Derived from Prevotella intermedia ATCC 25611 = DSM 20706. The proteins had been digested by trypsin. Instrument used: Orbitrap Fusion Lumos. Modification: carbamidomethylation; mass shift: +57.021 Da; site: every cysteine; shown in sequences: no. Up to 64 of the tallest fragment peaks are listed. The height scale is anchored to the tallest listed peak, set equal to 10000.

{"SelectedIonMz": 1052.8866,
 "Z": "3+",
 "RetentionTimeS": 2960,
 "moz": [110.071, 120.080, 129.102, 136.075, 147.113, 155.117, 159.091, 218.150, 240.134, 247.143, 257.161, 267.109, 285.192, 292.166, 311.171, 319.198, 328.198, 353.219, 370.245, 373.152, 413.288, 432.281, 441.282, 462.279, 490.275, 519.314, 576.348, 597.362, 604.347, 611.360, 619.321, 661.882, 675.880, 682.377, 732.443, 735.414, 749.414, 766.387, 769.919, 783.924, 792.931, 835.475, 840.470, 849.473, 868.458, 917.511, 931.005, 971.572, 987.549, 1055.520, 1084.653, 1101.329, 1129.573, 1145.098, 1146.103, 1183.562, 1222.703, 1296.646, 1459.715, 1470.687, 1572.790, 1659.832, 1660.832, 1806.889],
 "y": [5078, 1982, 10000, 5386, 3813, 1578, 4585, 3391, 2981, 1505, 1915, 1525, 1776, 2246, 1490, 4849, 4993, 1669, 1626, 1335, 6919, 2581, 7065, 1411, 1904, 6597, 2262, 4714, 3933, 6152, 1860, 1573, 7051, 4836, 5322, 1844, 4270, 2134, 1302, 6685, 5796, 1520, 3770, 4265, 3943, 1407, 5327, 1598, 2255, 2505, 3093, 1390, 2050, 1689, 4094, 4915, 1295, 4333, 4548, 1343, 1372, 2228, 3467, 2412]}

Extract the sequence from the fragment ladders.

Given a precursor m/z of 1052.8866 and a charge of 3+, the neutral mass equals 3155.638 Da.

y ions in order from the C-terminus, measured from water plus a proton (19.018):
y1 147.113: +128.095 = K
y2 218.150: +71.037 = A
y3 319.198: +101.048 = T
y4 432.281: +113.083 = L/I
y5 519.314: +87.033 = S
y6 682.377: +163.063 = Y
y7 868.458: +186.081 = W
y 1183.562: +315.104 = a gap that may be E + W (this step gives no order)
y 1296.646: +113.084 = L/I
y 1459.715: +163.069 = Y
y 1572.790: +113.075 = L/I
y 1659.832: +87.042 = S
y 1806.889: +147.057 = F
Interval from the last y ion to the full peptide (MH+): 1349.76 = an unassigned stretch

b-ion series, N-terminus onward, starting at 1.007 (a proton):
b 257.161: +256.154 = a gap that may be K + Q (this step gives no order)
b 328.198: +71.037 = A
b 441.282: +113.084 = L/I
b 604.347: +163.065 = Y
b 732.443: +128.096 = K
b 971.572: +239.129 = an unassigned stretch
b 1084.653: +113.081 = L/I

Given the precursor mass, the b ion at 1084.653 and the y ion at 1806.889 break bonds that are 266.11 apart: a gap that may be E + H (this step gives no order)

The steps fix [gap 256.154]ALYK[gap 239.129]L[gap 266.11]FSLYL[gap 315.104]WYSLTAK, where a mass stands for residues that they leave open. Any L could be I.

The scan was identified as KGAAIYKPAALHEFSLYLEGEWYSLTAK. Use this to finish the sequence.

KGA accounts for the 256.154 gap (calc. 256.154).
PAA accounts for the 239.129 gap (calc. 239.127).
HE accounts for the 266.11 gap (calc. 266.102).
EGE accounts for the 315.104 gap (calc. 315.107).
The whole peptide comes to 3155.633 Da, against 3155.638 measured.

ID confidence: firm, 99%
What each peak is: 110.071 Imm-H | 120.080 b(3)-H2O++ | 129.102 y(1)-H2O | 136.075 Imm-Y | 147.113 y(1) | 159.091 Imm-W | 218.150 y(2) | 240.134 b(3)-NH3 | 257.161 b(3) | 267.109 internal-HE | 292.166 internal-YK | 311.171 b(4)-NH3 | 319.198 y(3) | 328.198 b(4) | 353.219 internal-PAAL | 373.152 internal-GEW | 413.288 a(5) | 432.281 y(4) | 441.282 b(5) | 490.275 internal-PAALH | 519.314 y(5) | 576.348 a(6) | 604.347 b(6) | 611.360 b(12)++ | 619.321 internal-PAALHE | 675.880 b(13)++ | 682.377 y(6) | 732.443 b(7) | 749.414 b(14)++ | 783.924 b(15)-H2O++ | 792.931 b(15)++ | 840.470 b(16)-H2O++ | 849.473 b(16)++ | 868.458 y(7) | 931.005 b(17)++ | 971.572 b(10) | 987.549 b(18)++ | 1084.653 b(11) | 1145.098 b(21)++ | 1183.562 y(10) | 1296.646 y(11) | 1459.715 y(12) | 1572.790 y(13) | 1659.832 y(14) | 1660.832 y(14) M+1 | 1806.889 y(15)